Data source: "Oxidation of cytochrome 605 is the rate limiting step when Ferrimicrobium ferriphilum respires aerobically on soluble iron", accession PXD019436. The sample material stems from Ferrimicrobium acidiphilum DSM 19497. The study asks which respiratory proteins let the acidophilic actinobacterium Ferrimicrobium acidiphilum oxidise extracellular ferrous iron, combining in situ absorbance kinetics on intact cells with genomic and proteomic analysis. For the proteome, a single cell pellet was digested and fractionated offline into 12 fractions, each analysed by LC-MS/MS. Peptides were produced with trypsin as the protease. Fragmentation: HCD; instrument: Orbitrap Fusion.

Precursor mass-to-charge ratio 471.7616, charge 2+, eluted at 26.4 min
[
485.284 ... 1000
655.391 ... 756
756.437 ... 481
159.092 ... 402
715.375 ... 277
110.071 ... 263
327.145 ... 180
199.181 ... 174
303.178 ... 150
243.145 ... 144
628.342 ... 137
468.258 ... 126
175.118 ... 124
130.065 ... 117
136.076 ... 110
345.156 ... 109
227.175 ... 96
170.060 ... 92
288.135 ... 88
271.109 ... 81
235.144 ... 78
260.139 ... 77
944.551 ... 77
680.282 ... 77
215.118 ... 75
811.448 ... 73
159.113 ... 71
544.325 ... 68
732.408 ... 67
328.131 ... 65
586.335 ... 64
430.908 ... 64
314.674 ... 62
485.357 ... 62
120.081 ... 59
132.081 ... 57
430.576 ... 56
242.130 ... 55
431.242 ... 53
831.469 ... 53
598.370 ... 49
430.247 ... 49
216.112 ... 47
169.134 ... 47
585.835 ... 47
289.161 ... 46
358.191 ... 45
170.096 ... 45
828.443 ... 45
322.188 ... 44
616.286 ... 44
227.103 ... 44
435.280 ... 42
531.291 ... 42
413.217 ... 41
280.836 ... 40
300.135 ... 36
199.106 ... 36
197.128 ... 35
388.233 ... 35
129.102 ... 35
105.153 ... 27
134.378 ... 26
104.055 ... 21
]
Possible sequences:
#1 WTGIPVNR (0.99)
Formula: C43H67N13O11; Precursor mass error: +0.4 ppm; Intensity explained: 51%; Bonds covered: 7 of 7; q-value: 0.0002; Observed mass: 941.509 Da; Residues whose order the peaks leave open: none
Interpreted peaks: {"175.118": "y1", "289.161": "y2", "388.233": "y3", "485.284": "y4", "243.145": "y4++", "598.370": "y5", "655.391": "y6", "756.437": "y7", "288.135": "b2", "345.156": "b3", "468.258": "y4-NH3", "327.145": "b3-H2O", "260.139": "a2", "169.134": "PV-CO internal", "197.128": "PV internal", "159.092": "W immonium"}